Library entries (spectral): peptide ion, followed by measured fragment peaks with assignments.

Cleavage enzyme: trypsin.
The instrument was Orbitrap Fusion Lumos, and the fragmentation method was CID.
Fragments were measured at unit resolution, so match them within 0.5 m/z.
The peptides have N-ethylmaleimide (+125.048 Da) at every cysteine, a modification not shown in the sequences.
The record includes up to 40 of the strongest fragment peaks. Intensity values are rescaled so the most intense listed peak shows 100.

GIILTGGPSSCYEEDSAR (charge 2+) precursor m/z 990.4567
<pre>
[322.13,41]
[323.14,24]
[534.05,44]
[535.13,71]
[594.11,13]
[706.03,10]
[716.17,13]
[762.02,10]
[787.22,16]
[792.09,15]
[842.18,13]
[844.22,17]
[848.71,48] y15++
[859.43,24]
[867.97,11]
[875.46,18]
[876.74,79]
[883.19,11]
[905.16,19]
[907.93,18]
[919.22,10]
[932.75,26]
[941.64,62]
[945.22,19]
[954.01,11]
[955.06,34]
[959.44,10]
[960.91,12]
[962.33,16]
[972.39,100]
[973.55,26]
[981.48,12] p-H2O++
[1097.16,18]
[1310.43,10]
[1313.54,13]
[1368.66,57] y11
[1425.55,33] y12
[1433.45,10]
[1482.49,64] y13
[1583.57,41] y14
</pre>
Estimated confidence: 99%

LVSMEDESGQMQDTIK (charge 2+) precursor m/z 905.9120
<pre>
[476.14,29] y4
[604.21,36] y5
[674.95,21] b6
[730.16,12]
[735.12,61] y6
[755.97,11]
[760.40,11]
[767.30,15]
[786.21,16] b7-H2O
[788.78,11]
[790.54,27]
[797.61,11]
[798.35,12]
[799.42,67]
[800.03,16] y14++
[804.07,24] b7
[806.28,15]
[848.80,17]
[863.15,25] y7
[866.60,11]
[873.49,32]
[887.67,30]
[891.04,13] b8
[896.54,21] p-H2O++
[920.26,100] y8
[992.28,13]
[1007.34,88] y9
[1008.60,11]
[1076.13,19] b10
[1080.43,45]
[1136.34,41] y10
[1207.26,20] b11
[1251.45,38] y11
[1252.21,18]
[1335.71,16]
[1380.49,33] y12
[1450.68,14]
[1511.86,12]
[1598.66,24] y14
[1664.58,22] b15
</pre>
Estimated confidence: 99%